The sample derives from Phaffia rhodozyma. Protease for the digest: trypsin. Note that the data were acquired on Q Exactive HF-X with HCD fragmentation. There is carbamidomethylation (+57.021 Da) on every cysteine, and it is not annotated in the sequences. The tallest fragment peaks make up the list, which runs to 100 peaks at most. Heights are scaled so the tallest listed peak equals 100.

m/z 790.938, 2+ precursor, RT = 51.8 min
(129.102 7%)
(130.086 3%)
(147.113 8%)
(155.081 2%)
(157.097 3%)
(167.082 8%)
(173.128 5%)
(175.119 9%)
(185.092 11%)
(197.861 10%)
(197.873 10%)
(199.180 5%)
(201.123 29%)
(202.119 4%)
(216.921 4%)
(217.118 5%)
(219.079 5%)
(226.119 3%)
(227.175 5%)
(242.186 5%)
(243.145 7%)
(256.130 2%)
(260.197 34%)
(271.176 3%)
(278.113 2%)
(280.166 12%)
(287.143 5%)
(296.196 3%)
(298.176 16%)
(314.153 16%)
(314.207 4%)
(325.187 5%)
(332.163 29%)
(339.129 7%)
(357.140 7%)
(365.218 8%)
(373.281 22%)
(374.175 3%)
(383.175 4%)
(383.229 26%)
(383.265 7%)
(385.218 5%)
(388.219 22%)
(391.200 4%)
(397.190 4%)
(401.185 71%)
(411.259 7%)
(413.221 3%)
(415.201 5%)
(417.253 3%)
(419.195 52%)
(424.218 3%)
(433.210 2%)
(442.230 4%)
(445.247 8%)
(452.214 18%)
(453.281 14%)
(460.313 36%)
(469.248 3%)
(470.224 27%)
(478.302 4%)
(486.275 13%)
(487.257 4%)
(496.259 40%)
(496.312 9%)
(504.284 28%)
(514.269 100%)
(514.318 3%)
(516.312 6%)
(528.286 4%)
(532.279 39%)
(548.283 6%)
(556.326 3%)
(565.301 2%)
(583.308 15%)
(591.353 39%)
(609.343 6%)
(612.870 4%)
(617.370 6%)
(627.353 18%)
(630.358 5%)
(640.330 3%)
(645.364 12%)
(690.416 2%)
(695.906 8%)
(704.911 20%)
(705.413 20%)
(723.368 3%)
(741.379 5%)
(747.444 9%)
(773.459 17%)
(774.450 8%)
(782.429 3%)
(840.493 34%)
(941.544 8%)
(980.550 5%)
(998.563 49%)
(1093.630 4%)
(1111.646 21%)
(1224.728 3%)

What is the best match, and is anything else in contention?
GDPSLIGTPLNKPGSK
Certainty: 99%

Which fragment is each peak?
mz,ion
129.102,y1-H2O
130.086,y1-NH3
147.113,y1
217.118,y2-NH3
256.130,int(GTP)
280.166,int(PSL-H2O)
296.196,int(SLI-H2O)
298.176,int(PSL)
314.207,int(SLI)
325.187,int(PLN)
339.129,b4-H2O
357.140,b4
388.219,y4
411.259,int(PSLI)
442.230,a5
452.214,b5-H2O
453.281,int(PLNK)
470.224,b5
516.312,y5
556.326,y11²⁺
565.301,b6-H2O
583.308,b6
612.870,y12²⁺
630.358,y6
640.330,b7
695.906,y14-H2O²⁺
704.911,y14²⁺
705.413,y14²⁺ isotope
723.368,b8-H2O
741.379,b8
782.429,prec-NH3²⁺
840.493,y8
941.544,y9
980.550,y10-H2O
998.563,y10
1093.630,y11-H2O
1111.646,y11
1224.728,y12

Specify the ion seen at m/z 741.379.
m/z 741.379 is due to b8, that is, the first 8 residues (GDPSLIGT), charge 1+.

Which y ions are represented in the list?
y1, y4, y5, y6, y8, y9, y10, y11, y12 and y14.